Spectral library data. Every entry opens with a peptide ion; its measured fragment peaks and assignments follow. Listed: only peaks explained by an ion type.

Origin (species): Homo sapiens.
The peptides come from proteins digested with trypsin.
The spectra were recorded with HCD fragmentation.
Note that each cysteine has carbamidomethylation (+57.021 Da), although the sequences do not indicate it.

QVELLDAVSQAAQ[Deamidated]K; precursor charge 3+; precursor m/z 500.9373
129.103	23	y1-H2O
130.086	10	y1-NH3
143.082	3	internal AA
147.113	16	y1
200.140	10	a2
201.124	25	internal VE-CO
210.124	9	b2-H2O
211.108	9	b2-NH3
215.139	3	internal EL-CO
216.098	24	internal SQ
228.135	4	b2
229.118	14	internal VE
243.134	9	internal EL
258.145	19	y2-H2O
276.156	10	y2
287.135	20	internal SQA
339.167	12	b3-H2O
340.151	16	b3-NH3
342.203	9	internal VEL
347.193	14	y3
357.178	15	b3
358.174	9	internal SQAA
418.231	26	y4
452.250	14	b4-H2O
453.236	19	b4-NH3
470.262	11	b4
529.266	13	y5-NH3
546.292	9	y5
565.334	7	b5-H2O
583.351	3	b5
615.314	4	y6-H2O
633.323	100	y6
680.363	26	b6-H2O
698.371	13	b6
732.392	11	y7
751.399	12	b7-H2O
769.407	14	b7
803.433	3	y8
Assignment confidence: 99%

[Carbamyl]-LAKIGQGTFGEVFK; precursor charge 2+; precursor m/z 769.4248
120.081	39	imm. F
129.102	59	a1
130.086	15	y1-NH3
143.118	9	internal IG-CO
147.113	25	y1
171.113	9	internal IG
200.139	8	a2
201.124	17	internal EV-CO
229.118	10	internal EV
294.181	43	y2
299.170	8	internal IGQ
313.222	7	internal AKI
339.203	28	b3-NH3
356.229	97	b3
393.248	11	y3
579.314	19	y5
654.392	11	b6
726.386	14	y6
827.435	12	y7
884.449	37	y8
995.474	15	y9-NH3
1052.511	11	y10-NH3
1069.531	100	y10
1182.614	48	y11
Assignment confidence: 95%

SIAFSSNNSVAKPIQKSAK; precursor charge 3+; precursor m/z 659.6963
120.081	12	imm. F
129.102	4	y1-H2O
173.128	100	a2
191.118	9	internal AF-CO
201.123	37	b2
219.113	3	internal AF
272.160	13	b3
305.182	8	y3
692.899	3	y13++
736.406	3	y14++
771.477	20	y7
779.927	23	y15++
853.464	9	y16++
879.980	3	y17-H2O++
880.474	13	b17++
888.981	25	y17++
899.571	7	y8
970.602	10	y9
Assignment confidence: 99%